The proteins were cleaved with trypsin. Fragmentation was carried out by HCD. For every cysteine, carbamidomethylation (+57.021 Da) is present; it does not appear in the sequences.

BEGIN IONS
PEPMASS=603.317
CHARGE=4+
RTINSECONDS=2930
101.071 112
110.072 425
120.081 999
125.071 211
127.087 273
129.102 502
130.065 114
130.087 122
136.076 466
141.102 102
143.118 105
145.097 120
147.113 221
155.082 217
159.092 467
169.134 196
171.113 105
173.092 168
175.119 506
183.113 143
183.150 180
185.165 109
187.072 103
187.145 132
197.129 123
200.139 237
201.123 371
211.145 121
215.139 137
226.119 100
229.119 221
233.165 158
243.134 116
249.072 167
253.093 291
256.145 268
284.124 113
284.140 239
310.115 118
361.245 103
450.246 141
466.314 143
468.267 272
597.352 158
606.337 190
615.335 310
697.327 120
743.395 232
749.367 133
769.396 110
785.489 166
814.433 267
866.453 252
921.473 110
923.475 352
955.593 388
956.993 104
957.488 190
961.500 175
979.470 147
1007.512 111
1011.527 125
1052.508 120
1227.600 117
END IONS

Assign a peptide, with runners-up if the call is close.
  IPWTAASSQLKEHFAQFGHVR, 99%

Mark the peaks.
101.07 (imm(Q)); 110.07 (imm(H)); 120.08 (imm(F)); 159.09 (imm(W)); 175.12 (y1); 183.15 (a2); 211.15 (b2); 468.27 (y4); 615.34 (y5); 743.40 (y6); 814.43 (y7); 921.47 (y16^2+); 956.99 (y17^2+); 957.49 (y17^2+ iso1); 961.50 (y8); 1007.51 (y18^2+); 1227.60 (y10)

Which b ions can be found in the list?
b2.

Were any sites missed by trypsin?
1 altogether: after K11.